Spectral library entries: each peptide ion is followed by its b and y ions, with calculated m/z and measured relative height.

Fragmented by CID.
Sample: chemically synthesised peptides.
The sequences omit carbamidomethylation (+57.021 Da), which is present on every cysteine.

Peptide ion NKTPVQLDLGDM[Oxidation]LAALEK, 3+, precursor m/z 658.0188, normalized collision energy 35
195.123 1 y3^2
221.126 1 b4^2
230.642 1 y4^2
243.145 10 b2
266.160 1 y5^2
270.661 1 b5^2
276.155 20 y2
322.703 1 y6^2
344.193 8 b3
389.239 39 y3
396.220 5 y7^2
441.246 4 b4
453.734 5 y8^2
460.277 77 y4
531.314 39 y5
533.798 11 b10^2
538.786 21 y10^2
540.314 15 b5
591.312 6 b11^2
596.300 16 y11^2
644.398 28 y6
664.829 7 b12^2
668.373 16 b6
716.871 14 y13^2
721.371 26 b13^2
756.890 78 b14^2
766.405 1 y14^2
781.457 11 b7
791.433 14 y7
792.409 74 b15^2
814.932 12 y15^2
848.951 70 b16^2
865.456 34 y16^2
896.484 44 b8
906.460 33 y8
913.472 92 b17^2
929.503 2 y17^2
963.482 100 y9
1009.568 12 b9
1066.589 4 b10
1076.566 16 y10
1181.616 1 b11
1191.593 13 y11
1304.677 4 y12
1328.651 1 b12
1441.736 1 b13
1512.773 1 b14
1583.810 1 b15

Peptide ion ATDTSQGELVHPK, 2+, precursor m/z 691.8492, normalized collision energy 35
244.166 37 y2
288.119 4 b3
381.224 58 y3
389.167 12 b4
390.224 10 y7^2
454.253 9 y8^2
476.199 28 b5
480.293 26 y4
548.293 60 y10^2
570.270 16 b11^2
593.377 59 y5
604.257 19 b6
605.807 44 y11^2
618.796 11 b12^2
656.331 41 y12^2
661.279 46 b7
722.420 23 y6
779.441 91 y7
790.321 11 b8
903.405 6 b9
907.500 46 y8
994.532 49 y9
1002.474 35 b10
1095.579 10 y10
1139.533 100 b11
1210.606 7 y11
1236.585 11 b12

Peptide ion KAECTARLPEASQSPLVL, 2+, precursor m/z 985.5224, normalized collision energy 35
329.182 1 b3
344.254 1 y3
441.307 5 y4
489.213 1 b4
514.271 1 b9^2
528.339 2 y5
578.793 1 b10^2
590.260 1 b5
614.311 1 b11^2
655.377 1 y12^2
656.398 1 y6
657.827 1 b12^2
661.297 1 b6
721.856 2 b13^2
741.420 1 y14^2
743.430 2 y7
765.372 9 b14^2
813.899 3 b15^2
814.467 3 y8
817.398 5 b7
821.435 1 y15^2
870.441 16 b16^2
885.956 1 y16^2
919.975 100 b17^2
921.475 4 y17^2
930.483 15 b8
943.509 1 y9
1027.535 1 b9
1040.562 7 y10
1153.646 2 y11
1156.578 6 b10
1227.615 8 b11
1309.747 1 y12
1314.647 2 b12
1380.785 2 y13
1442.706 7 b13
1481.832 1 y14
1529.738 8 b14
1626.790 1 b15
1641.863 1 y15
1739.875 1 b16
1770.906 1 y16
1838.943 1 b17
1841.943 1 y17

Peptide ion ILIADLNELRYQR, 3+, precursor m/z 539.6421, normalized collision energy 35
152.092 1 y2^2
175.119 1 y1
227.175 8 b2
303.178 1 y2
311.675 1 y4^2
340.259 2 b3
368.217 1 y5^2
411.297 1 b4
432.738 1 y6^2
466.241 1 y3
489.759 1 y7^2
526.324 1 b5
546.301 1 y8^2
576.343 1 b10^2
603.815 6 y9^2
622.342 1 y4
639.333 11 y10^2
639.408 11 b6
695.875 100 y11^2
721.904 1 b12^2
735.426 1 y5
752.418 6 y12^2
753.451 1 b7
864.469 1 y6
882.493 1 b8
995.577 1 b9
1206.623 1 y9